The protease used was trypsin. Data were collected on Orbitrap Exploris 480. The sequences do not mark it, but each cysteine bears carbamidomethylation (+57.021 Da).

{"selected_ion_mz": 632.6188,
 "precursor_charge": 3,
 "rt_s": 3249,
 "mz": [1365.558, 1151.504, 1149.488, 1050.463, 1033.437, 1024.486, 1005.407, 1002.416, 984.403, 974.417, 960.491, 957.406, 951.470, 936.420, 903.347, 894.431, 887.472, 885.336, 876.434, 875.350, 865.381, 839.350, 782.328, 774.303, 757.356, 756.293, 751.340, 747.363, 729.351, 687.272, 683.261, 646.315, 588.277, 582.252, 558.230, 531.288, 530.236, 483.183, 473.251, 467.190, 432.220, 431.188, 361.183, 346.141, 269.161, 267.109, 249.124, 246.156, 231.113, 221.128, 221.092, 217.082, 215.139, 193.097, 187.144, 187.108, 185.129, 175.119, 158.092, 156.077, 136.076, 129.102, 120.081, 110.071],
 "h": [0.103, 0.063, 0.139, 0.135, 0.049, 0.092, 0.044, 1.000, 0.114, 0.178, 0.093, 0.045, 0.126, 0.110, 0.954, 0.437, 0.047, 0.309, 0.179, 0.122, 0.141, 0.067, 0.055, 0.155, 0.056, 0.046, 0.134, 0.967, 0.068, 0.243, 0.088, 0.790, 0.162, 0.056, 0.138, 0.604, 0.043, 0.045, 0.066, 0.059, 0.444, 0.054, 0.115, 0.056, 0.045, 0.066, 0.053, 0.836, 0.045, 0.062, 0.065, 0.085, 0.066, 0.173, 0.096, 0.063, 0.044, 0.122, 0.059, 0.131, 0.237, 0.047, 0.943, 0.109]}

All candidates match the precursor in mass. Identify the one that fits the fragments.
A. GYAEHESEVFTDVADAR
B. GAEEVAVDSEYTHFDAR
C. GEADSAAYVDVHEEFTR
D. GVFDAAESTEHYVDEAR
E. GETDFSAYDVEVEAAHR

Answer: A (GYAEHESEVFTDVADAR). How many b and y ions match? 16 for A, 3 for B, 1 for C, 2 for D and 2 for E.

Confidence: 99%
Annotated peaks:
- 110.071: immonium H
- 120.081: immonium F
- 136.076: immonium Y
- 158.092: y1-NH3
- 175.119: y1
- 193.097: a2
- 217.082: int(ES)
- 221.092: b2
- 221.128: int(FT-CO)
- 231.113: int(FT-H2O)
- 246.156: y2
- 249.124: int(FT)
- 267.109: int(EH)
- 361.183: y3
- 432.220: y4
- 467.190: int(AEHE)
- 483.183: int(EHES)
- 530.236: a5
- 531.288: y5
- 558.230: b5
- 646.315: y6
- 687.272: b6
- 729.351: y7-H2O
- 747.363: y7
- 756.293: b7-H2O
- 774.303: b7
- 875.350: a8
- 885.336: b8-H2O
- 894.431: y8
- 903.347: b8
- 974.417: a9
- 984.403: b9-H2O
- 1002.416: b9
- 1149.488: b10
- 1365.558: b12